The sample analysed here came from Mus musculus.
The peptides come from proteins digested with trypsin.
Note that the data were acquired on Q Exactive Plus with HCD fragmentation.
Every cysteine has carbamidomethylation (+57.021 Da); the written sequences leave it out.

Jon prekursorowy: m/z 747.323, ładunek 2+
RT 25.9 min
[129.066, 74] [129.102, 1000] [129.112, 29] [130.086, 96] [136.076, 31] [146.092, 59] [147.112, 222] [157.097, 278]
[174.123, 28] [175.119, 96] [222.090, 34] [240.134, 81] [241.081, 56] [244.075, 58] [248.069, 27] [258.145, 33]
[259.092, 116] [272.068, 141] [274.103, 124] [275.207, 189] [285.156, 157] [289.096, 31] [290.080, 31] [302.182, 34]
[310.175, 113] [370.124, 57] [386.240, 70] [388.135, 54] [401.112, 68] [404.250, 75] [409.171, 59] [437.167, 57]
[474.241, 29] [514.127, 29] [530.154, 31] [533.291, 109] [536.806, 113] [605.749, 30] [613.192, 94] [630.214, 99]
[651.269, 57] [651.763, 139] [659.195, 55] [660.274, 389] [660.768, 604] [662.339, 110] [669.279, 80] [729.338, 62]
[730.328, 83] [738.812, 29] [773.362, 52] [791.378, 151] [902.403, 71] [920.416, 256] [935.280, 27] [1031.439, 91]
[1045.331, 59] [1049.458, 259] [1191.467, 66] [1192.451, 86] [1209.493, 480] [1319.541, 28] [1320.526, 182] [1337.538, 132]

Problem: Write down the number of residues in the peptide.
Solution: 12 residues long.

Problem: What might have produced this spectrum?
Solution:
1. GVQCEEEEEEKK | confident

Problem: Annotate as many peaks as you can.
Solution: 147.112 = y1+ | 275.207 = y2+ | 404.250 = y3+ | 533.291 = y4+ | 662.339 = y5+ | 791.378 = y6+ | 920.416 = y7+ | 1049.458 = y8+ | 1209.493 = y9+ | 1337.538 = y10+ | 669.279 = y10++ | 157.097 = b2+ | 285.156 = b3+ | 130.086 = y1-NH3+ | 386.240 = y3-H2O+ | 773.362 = y6-H2O+ | 902.403 = y7-H2O+ | 1031.439 = y8-H2O+ | 1191.467 = y9-H2O+ | 1192.451 = y9-NH3+ | 1319.541 = y10-H2O+ | 1320.526 = y10-NH3+ | 660.274 = y10-H2O++ | 660.768 = y10-NH3++ | 129.102 = a2+ | 738.812 = prec-NH3++ | 240.134 = internal EK-H2O | 241.081 = internal EE-H2O | 258.145 = internal EK | 259.092 = internal EE | 272.068 = internal CE-H2O | 289.096 = internal QC | 290.080 = internal CE | 370.124 = internal EEE-H2O | 388.135 = internal EEE

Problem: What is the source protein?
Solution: Gephyrin (Gphn, Q8BUV3), residues 209 to 220.

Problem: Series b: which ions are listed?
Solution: b2 and b3.